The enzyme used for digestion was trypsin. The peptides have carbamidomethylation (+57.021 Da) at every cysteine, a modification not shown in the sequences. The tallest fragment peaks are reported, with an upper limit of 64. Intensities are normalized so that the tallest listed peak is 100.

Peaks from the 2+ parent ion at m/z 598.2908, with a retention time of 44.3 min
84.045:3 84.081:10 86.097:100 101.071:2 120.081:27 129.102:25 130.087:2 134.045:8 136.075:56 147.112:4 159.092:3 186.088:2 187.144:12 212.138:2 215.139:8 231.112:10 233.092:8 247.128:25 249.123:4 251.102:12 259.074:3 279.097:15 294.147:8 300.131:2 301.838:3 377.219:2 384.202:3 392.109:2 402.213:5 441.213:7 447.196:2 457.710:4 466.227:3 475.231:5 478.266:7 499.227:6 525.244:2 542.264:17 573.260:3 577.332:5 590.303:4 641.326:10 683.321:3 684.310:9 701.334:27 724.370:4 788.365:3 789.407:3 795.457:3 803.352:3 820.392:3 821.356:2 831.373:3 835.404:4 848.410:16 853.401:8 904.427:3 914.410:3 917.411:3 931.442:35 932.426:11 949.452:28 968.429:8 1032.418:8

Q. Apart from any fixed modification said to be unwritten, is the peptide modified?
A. No, none.

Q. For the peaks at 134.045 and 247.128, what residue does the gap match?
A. For a gap of 113.083, the match is leucine or isoleucine (L/I), with residue mass 113.084.

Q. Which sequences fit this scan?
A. KSWNGQFTID
Confidence: very high, 99%
Alternative assignments: none in contention

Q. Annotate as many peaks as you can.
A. 86.10 imm. L/I | 931.44 b8-H2O | 949.45 b8 | 120.08 imm. F | 701.33 b6 | 247.13 y2 | 848.41 b7 | 187.14 internal TI-CO | 932.43 b8-NH3 | 84.08 imm. K-NH3 | 231.11 internal FT-H2O | 684.31 b6-NH3 | 215.14 internal TI | 134.05 y1 | 499.23 b4-NH3 | 402.21 b3 | 475.23 b8++ | 249.12 internal FT | 466.23 b8-H2O++ | 384.20 b3-H2O | 831.37 b7-NH3 | 84.05 imm. Q-NH3 | 683.32 b6-H2O | 159.09 imm. W | 101.07 imm. Q | 186.09 internal GQ | 300.13 internal NGQ | 447.20 internal NGQF

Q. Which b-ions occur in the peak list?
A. b3, b6, b7 and b8.